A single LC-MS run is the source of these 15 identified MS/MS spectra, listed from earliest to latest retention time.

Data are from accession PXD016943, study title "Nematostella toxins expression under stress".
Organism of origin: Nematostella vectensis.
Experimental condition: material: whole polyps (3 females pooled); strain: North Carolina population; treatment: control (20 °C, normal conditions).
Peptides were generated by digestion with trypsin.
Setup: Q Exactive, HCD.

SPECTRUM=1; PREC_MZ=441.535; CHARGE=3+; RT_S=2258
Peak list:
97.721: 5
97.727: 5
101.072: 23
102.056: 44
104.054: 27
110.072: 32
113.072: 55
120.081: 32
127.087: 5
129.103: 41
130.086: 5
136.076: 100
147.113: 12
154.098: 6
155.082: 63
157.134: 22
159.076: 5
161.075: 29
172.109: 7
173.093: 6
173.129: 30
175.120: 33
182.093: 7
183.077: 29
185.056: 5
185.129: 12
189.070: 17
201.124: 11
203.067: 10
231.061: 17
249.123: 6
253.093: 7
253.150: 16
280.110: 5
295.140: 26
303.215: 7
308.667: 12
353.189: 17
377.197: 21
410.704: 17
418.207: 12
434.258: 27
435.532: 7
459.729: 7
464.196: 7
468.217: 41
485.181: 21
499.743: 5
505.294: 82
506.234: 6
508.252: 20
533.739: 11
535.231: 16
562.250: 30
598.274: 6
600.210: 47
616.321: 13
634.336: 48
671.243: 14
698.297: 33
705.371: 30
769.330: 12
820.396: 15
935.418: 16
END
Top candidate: QAGMDDAEAMRK [almost certain]
Calculated mass: 1321.5755 Da
Bonds covered: 10 of 11
Taxon: Nematostella vectensis
Measured neutral mass: 1321.583 Da
Identified fragments: y1 147.11, y2 303.22, y3 434.26, y4 505.29, y4++ 253.15, y5 634.34, y6 705.37, y6++ 353.19, y7 820.40, y7++ 410.70, y8 935.42, y8++ 468.22, y9++ 533.74, y10++ 562.25, y1-H2O 129.10, y1-NH3 130.09, y5-H2O 616.32, y5-H2O++ 308.67, b2-H2O 182.09, b2-NH3 183.08, b5-H2O 485.18, b6-H2O 600.21, b7-H2O 671.24, a1 101.07, a2 172.11, precursor-H2O+++ 435.53, int GM-CO 161.08, int GM 189.07, int DD-CO 203.07, int DD 231.06, E immonium 102.06, M immonium 104.05

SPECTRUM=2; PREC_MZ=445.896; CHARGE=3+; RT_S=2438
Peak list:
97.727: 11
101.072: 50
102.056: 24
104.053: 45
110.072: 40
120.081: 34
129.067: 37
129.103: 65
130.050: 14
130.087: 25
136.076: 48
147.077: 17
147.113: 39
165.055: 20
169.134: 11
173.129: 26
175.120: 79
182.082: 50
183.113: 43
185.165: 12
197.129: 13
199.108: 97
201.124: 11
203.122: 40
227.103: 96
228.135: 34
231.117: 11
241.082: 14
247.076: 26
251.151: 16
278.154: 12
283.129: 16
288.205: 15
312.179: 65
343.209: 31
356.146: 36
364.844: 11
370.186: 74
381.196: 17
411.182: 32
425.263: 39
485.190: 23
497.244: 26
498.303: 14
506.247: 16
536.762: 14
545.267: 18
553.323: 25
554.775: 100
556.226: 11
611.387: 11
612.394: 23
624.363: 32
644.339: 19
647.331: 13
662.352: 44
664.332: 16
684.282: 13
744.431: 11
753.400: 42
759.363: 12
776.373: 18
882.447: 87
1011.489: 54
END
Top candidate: GAVPEEEAQIHR [almost certain]
Calculated mass: 1334.6579 Da
Bonds covered: 10 of 11
Taxon: Nematostella vectensis
Measured neutral mass: 1334.666 Da
Identified fragments: y1 175.12, y2 312.18, y3 425.26, y4 553.32, y5 624.36, y6 753.40, y7 882.45, y8 1011.49, y8++ 506.25, y9++ 554.78, y9+++ 370.19, b2 129.07, b3 228.14, y8-H2O++ 497.24, a2 101.07, int PEE 356.15, int PEEE 485.19, int PEEEA 556.23, int PEEEAQ 684.28, E immonium 102.06, H immonium 110.07

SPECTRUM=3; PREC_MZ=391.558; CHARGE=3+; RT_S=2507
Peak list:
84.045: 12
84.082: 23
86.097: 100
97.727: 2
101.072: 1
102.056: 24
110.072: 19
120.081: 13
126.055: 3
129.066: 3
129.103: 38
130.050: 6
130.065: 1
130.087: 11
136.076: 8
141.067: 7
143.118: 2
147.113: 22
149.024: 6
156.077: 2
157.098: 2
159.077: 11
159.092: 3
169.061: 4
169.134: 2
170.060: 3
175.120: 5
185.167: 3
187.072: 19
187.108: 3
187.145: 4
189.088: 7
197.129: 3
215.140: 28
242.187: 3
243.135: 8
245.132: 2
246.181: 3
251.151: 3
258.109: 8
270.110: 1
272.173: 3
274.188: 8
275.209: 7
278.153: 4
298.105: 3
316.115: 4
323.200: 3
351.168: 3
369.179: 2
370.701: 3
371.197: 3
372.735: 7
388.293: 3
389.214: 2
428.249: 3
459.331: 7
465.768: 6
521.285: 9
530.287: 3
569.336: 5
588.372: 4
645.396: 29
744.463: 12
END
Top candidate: LEGEVGEALKK [almost certain]
Calculated mass: 1171.6449 Da
Bonds covered: 9 of 10
Taxon: Nematostella vectensis
Measured neutral mass: 1171.652 Da
Identified fragments: y1 147.11, y2 275.21, y3 388.29, y4 459.33, y5 588.37, y6 645.40, y6++ 323.20, y7 744.46, y7++ 372.74, y9++ 465.77, y10++ 530.29, b2 243.14, y1-H2O 129.10, y1-NH3 130.09, y8-H2O++ 428.25, y10-H2O++ 521.29, a2 215.14, int VG 157.10, int EG-CO 159.08, int EG-H2O 169.06, int EG 187.07, int LK 242.19, int GEA 258.11, int EGE-H2O 298.11, int EGE 316.12, int GEAL 371.20, E-H2O immonium 84.05, K-NH3 immonium 84.08, L/I immonium 86.10, E immonium 102.06

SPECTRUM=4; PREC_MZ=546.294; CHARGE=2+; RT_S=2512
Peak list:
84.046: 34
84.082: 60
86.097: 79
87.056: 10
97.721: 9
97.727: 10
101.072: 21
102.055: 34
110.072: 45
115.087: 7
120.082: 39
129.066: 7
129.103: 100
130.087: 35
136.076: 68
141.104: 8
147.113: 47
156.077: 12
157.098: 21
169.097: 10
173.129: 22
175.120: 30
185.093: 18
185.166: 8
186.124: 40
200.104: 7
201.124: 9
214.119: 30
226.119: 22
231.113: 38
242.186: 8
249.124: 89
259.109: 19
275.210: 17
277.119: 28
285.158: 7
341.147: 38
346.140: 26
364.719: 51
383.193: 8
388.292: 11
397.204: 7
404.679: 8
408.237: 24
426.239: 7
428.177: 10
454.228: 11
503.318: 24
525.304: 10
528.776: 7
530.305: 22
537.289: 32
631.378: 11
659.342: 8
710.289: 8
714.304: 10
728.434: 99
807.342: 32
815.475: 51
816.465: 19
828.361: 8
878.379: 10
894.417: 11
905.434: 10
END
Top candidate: EFSPQDIKK [almost certain]
Calculated mass: 1090.5659 Da
Bonds covered: 7 of 8
Taxon: Nematostella vectensis
Measured neutral mass: 1090.573 Da
Identified fragments: y1 147.11, y2 275.21, y3 388.29, y4 503.32, y5 631.38, y6 728.43, y6++ 364.72, y7 815.48, y7++ 408.24, b2 277.12, y1-H2O 129.10, y1-NH3 130.09, b2-H2O 259.11, b3-H2O 346.14, a1 102.06, a2 249.12, precursor-H2O++ 537.29, int SP-CO 157.10, int SP 185.09, int PQ 226.12, int IK 242.19, int PQD 341.15, int SPQD 428.18, int PQDI 454.23, E-H2O immonium 84.05, K-NH3 immonium 84.08, L/I immonium 86.10, Q immonium 101.07, F immonium 120.08

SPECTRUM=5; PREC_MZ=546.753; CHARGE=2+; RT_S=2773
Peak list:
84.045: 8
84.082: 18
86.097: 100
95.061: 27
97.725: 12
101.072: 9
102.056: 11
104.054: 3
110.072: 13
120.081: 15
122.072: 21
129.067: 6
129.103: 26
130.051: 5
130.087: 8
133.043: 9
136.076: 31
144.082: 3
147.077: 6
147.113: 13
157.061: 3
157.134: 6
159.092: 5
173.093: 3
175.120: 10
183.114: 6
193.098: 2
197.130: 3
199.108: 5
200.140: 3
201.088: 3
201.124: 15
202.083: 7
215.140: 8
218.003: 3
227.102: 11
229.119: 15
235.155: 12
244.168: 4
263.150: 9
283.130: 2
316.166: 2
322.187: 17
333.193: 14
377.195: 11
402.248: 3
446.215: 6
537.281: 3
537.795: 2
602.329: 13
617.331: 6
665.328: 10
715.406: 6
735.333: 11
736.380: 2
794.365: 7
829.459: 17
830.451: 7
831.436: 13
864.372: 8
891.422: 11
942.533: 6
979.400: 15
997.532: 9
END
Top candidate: SNPEVEDFR [highly likely]
Calculated mass: 1091.4884 Da
Bonds covered: 5 of 8
Taxon: Nematostella vectensis
Measured neutral mass: 1091.491 Da
Identified fragments: y1 175.12, y2 322.19, y5 665.33, y6 794.37, y7 891.42, y7++ 446.22, b2 202.08, E-H2O immonium 84.05, E immonium 102.06, F immonium 120.08

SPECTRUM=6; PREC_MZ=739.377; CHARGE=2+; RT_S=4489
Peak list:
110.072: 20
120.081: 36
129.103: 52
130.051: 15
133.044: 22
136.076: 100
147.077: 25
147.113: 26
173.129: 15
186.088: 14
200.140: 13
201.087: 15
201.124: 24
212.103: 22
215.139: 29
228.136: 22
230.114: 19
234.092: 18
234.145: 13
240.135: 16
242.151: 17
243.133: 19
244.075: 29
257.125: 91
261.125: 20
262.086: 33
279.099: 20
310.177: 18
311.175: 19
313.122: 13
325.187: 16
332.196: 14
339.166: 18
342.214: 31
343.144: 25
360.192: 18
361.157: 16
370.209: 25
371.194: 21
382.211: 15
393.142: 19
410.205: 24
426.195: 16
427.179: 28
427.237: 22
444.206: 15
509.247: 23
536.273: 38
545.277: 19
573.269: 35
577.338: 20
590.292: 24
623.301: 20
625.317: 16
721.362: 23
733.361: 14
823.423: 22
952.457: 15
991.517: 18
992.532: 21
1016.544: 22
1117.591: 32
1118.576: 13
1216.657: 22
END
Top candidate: C(+57.02)TVTGTVDQIANAK [highly likely]
Calculated mass: 1476.7242 Da
Bonds covered: 5 of 13
Taxon: Nematostella vectensis
Measured neutral mass: 1476.739 Da
Identified fragments: y1 147.11, y3 332.20, y10 1016.54, y11 1117.59, y12 1216.66, b2 262.09, b3 361.16, y1-H2O 129.10, y2-H2O 200.14, y2-NH3 201.12, b2-H2O 244.08, b3-H2O 343.14, a1 133.04, a2 234.09, int ANA 257.13, int IANA 370.21

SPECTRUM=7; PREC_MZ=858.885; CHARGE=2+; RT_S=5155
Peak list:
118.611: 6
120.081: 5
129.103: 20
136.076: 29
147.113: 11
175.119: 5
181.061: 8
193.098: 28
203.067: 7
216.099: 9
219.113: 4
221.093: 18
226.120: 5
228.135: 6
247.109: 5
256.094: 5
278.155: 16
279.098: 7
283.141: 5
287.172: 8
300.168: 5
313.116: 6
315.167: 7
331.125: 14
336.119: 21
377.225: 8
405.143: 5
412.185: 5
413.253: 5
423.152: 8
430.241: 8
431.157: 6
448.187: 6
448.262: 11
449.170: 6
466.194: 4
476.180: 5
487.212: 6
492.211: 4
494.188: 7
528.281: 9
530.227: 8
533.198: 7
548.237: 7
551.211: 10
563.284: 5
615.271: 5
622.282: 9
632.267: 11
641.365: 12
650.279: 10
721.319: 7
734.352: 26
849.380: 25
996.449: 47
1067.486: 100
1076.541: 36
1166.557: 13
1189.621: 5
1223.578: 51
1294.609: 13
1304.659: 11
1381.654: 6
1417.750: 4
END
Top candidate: GYDSAGVAFDGNDAVMK [almost certain]
Calculated mass: 1715.7461 Da
Bonds covered: 14 of 16
Taxon: Nematostella vectensis
Measured neutral mass: 1715.755 Da
Identified fragments: y1 147.11, y2 278.16, y3 377.23, y4 448.26, y5 563.28, y7 734.35, y8 849.38, y9 996.45, y10 1067.49, y11 1166.56, y12 1223.58, y13 1294.61, y14 1381.65, b2 221.09, b3 336.12, b4 423.15, b5 494.19, b6 551.21, b7 650.28, b8 721.32, y1-H2O 129.10, b4-H2O 405.14, b5-H2O 476.18, b6-H2O 533.20, b7-H2O 632.27, a2 193.10, a5 466.19, a7 622.28, int DS 203.07, int SAG 216.10, int AF 219.11, int AGV 228.14, int YD 279.10, int SAGV 315.17, int DSAG 331.13, F immonium 120.08, Y immonium 136.08

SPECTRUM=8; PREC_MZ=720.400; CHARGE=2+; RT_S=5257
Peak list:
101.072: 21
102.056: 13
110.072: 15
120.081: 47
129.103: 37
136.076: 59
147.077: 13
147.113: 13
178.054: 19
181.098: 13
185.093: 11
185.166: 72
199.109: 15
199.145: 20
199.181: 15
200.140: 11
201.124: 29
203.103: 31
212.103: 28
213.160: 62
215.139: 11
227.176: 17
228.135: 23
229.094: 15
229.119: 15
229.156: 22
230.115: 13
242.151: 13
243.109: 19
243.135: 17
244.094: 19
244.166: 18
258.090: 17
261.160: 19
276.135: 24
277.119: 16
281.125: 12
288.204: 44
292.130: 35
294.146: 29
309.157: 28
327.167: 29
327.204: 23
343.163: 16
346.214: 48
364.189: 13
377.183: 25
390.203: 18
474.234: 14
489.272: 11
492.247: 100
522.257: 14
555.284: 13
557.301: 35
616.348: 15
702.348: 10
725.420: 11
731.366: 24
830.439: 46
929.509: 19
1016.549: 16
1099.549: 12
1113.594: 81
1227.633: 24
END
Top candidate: VINPSVVDNVDLR [almost certain]
Calculated mass: 1438.7780 Da
Bonds covered: 8 of 12
Taxon: Nematostella vectensis
Measured neutral mass: 1438.785 Da
Identified fragments: y2 288.20, y5 616.35, y6 731.37, y7 830.44, y8 929.51, y9 1016.55, y10 1113.59, y10++ 557.30, y11 1227.63, b2 213.16, b3 327.20, a2 185.17

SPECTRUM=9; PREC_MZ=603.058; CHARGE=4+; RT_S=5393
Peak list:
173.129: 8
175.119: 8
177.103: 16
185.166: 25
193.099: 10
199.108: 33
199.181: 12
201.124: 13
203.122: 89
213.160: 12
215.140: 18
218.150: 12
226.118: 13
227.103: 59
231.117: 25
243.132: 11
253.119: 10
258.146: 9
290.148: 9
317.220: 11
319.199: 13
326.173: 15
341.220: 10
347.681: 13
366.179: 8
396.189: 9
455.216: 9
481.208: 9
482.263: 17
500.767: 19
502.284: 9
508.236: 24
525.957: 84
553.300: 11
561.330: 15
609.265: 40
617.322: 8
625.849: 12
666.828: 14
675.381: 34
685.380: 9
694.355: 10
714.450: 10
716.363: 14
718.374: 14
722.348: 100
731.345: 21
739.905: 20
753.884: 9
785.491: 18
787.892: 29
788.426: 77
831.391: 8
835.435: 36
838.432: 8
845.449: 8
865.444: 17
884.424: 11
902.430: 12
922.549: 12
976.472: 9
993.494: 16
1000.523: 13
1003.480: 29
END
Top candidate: DLHDQLLLESNKTADYAYTAK [almost certain]
Calculated mass: 2408.1860 Da
Bonds covered: 15 of 20
Measured neutral mass: 2408.203 Da
Identified fragments: y2 218.15, y3 319.20, y4 482.26, y5 553.30, y6 716.36, y7 831.39, y8 902.43, y9 1003.48, y12++ 666.83, y13++ 731.35, y14++ 787.89, b3 366.18, b4 481.21, b5 609.27, b6 722.35, b7 835.44, y8-H2O 884.42, a2 201.12, a6 694.36
Looks chimeric with: VMPEVEGAAHANGLLGLK, 3+, precursor 602.66. Ions: b2 231.12, y3 317.22, y7 714.45, y8 785.49, y9 922.55

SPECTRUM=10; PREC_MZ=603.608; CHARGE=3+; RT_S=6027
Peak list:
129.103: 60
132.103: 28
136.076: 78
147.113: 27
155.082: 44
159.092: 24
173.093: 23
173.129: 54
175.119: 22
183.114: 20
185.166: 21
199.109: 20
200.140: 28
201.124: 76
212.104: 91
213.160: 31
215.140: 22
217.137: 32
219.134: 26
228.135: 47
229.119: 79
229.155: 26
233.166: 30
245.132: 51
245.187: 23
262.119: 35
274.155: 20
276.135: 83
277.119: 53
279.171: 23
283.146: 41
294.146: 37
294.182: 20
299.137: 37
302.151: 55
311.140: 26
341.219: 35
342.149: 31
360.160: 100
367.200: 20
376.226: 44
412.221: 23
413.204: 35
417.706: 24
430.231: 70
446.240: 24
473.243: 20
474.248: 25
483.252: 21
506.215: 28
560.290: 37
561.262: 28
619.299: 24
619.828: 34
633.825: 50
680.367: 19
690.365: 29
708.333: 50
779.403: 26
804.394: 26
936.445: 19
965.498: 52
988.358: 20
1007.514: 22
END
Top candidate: HFPSGDTMDIFDAAER [highly likely]
Calculated mass: 1807.7835 Da
Bonds covered: 5 of 15
Taxon: Nematostella vectensis
Measured neutral mass: 1807.802 Da
Identified fragments: y1 175.12, y4 446.24, y5 561.26, y6 708.33, y8 936.45, y7-NH3 804.39

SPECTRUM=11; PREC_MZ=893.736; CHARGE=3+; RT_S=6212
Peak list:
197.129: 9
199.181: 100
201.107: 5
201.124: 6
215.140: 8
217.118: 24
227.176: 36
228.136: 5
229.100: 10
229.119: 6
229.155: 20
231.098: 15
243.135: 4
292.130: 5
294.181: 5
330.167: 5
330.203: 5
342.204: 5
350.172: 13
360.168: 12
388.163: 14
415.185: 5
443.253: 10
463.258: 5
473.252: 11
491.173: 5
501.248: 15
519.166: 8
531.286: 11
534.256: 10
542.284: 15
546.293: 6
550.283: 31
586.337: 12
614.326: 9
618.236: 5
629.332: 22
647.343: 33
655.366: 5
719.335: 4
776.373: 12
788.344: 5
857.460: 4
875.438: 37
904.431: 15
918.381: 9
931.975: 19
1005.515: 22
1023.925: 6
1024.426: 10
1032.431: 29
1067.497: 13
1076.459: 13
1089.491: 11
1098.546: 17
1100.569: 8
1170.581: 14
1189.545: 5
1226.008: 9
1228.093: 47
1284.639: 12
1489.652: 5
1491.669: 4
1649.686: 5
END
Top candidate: TEAPPHVFC(+57.02)IC(+57.02)DNAYQNMLQDR [highly likely]
Calculated mass: 2678.1676 Da
Bonds covered: 7 of 21
Measured neutral mass: 2678.186 Da
Identified fragments: y4 531.29, y6 776.37, y7 904.43, y8 1067.50, y8++ 534.26, y16++ 1023.93, y19++ 1189.55, b2 231.10, y16++ iso1 1024.43

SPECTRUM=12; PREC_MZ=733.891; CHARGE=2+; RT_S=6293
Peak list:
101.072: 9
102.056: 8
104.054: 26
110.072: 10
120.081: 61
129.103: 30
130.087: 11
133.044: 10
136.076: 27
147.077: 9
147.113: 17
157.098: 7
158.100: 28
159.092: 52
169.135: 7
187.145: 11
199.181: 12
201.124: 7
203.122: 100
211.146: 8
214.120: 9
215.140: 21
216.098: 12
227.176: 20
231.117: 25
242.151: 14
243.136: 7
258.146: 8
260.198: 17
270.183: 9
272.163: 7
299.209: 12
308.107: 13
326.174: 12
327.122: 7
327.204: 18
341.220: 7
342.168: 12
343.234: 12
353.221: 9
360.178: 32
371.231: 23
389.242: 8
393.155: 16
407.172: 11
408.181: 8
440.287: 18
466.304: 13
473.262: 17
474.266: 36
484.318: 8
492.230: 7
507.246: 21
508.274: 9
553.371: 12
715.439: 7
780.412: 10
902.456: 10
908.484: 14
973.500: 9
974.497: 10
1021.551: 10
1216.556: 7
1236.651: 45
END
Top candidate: MVGGTIQDYLLEK [almost certain]
Calculated mass: 1465.7487 Da
Bonds covered: 6 of 12
Taxon: Nematostella vectensis
Measured neutral mass: 1465.767 Da
Identified fragments: y1 147.11, y3 389.24, y6 780.41, y7 908.48, y8 1021.55, y11 1236.65, b2 231.12, y1-H2O 129.10, y1-NH3 130.09, y2-H2O 258.15, y3-H2O 371.23, y4-H2O 484.32, a2 203.12, int VGG 214.12, int GGT 216.10, int GTI 272.16, Q immonium 101.07, E immonium 102.06, M immonium 104.05, Y immonium 136.08

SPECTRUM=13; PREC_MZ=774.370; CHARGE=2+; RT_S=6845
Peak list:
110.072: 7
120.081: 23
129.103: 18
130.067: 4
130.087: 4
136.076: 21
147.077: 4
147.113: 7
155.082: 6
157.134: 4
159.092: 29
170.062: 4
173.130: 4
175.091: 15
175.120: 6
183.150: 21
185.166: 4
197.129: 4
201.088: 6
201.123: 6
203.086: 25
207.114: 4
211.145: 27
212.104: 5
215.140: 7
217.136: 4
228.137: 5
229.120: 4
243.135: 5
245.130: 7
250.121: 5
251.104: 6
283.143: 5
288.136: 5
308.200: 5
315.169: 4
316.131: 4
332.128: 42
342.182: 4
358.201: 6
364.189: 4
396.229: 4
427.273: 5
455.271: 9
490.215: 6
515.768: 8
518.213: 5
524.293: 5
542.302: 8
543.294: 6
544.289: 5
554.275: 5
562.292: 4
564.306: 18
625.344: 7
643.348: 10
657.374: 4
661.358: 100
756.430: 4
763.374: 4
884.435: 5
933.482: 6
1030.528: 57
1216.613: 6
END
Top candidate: MAEWPGLMDQLEK [almost certain]
Calculated mass: 1546.7160 Da
Bonds covered: 6 of 12
Taxon: Nematostella vectensis
Measured neutral mass: 1546.725 Da
Identified fragments: y1 147.11, y6 763.37, y8 933.48, y9 1030.53, y9++ 515.77, y10 1216.61, b2 203.09, b3 332.13, b4 518.21, y1-H2O 129.10, y1-NH3 130.09, a2 175.09, a4 490.22, W immonium 159.09

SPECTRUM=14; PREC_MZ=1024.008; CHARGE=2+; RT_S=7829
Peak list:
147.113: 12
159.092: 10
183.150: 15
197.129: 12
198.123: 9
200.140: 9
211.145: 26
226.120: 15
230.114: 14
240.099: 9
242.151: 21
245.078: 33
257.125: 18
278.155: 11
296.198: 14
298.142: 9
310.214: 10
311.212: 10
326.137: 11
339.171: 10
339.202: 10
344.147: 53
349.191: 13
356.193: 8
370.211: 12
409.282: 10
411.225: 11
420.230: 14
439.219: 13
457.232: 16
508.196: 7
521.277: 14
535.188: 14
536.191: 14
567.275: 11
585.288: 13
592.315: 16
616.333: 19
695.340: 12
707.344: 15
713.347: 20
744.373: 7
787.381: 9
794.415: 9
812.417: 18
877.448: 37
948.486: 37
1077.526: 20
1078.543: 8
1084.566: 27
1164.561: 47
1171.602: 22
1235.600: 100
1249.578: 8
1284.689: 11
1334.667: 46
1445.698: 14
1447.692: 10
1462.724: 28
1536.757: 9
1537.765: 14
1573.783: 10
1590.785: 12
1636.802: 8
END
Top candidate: EDVLQQVASEAGLDATAAMK [almost certain]
Calculated mass: 2045.9939 Da
Bonds covered: 17 of 19
Taxon: Nematostella vectensis
Measured neutral mass: 2046.001 Da
Identified fragments: y1 147.11, y2 278.16, y3 349.19, y4 420.23, y5 521.28, y6 592.32, y7 707.34, y9 877.45, y10 948.49, y11 1077.53, y12 1164.56, y13 1235.60, y14 1334.67, y15 1462.72, y16 1590.79, b2 245.08, b3 344.15, b4 457.23, b5 585.29, b6 713.35, b7 812.42, y15-NH3 1445.70, y16-NH3++ 787.38, b3-H2O 326.14, b4-H2O 439.22, b5-H2O 567.28, b6-H2O 695.34, b7-H2O 794.42, int LQ 242.15, int QQ 257.13, int QQV 356.19, int LQQ 370.21

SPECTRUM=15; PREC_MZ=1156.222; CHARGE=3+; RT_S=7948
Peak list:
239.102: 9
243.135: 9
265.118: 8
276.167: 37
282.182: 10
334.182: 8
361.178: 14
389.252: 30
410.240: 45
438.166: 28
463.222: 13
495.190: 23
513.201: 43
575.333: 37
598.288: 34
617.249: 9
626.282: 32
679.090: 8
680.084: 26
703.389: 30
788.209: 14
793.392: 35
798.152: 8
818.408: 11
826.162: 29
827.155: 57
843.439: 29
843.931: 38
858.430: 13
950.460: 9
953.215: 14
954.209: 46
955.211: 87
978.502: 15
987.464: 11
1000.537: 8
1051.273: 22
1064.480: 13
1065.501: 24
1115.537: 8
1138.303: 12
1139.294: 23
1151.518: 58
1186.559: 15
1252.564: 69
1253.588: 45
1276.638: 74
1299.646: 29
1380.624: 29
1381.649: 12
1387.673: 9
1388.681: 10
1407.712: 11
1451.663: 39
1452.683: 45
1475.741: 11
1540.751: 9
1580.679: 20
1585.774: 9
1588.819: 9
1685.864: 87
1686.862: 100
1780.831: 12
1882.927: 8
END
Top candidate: AAEESEKLEQALTNATSLEAQTSDMDQWLTR [almost certain]
Calculated mass: 3465.6206 Da
Bonds covered: 16 of 30
Taxon: Nematostella vectensis
Measured neutral mass: 3465.644 Da
Identified fragments: y2 276.17, y3 389.25, y4 575.33, y5 703.39, y8 1064.48, y9 1151.52, y10 1252.56, y11 1380.62, y12 1451.66, y15 1780.83, b6 617.25, b8 858.43, b9 987.46, b11 1186.56, b12 1299.65, b15 1585.77, b15++ 793.39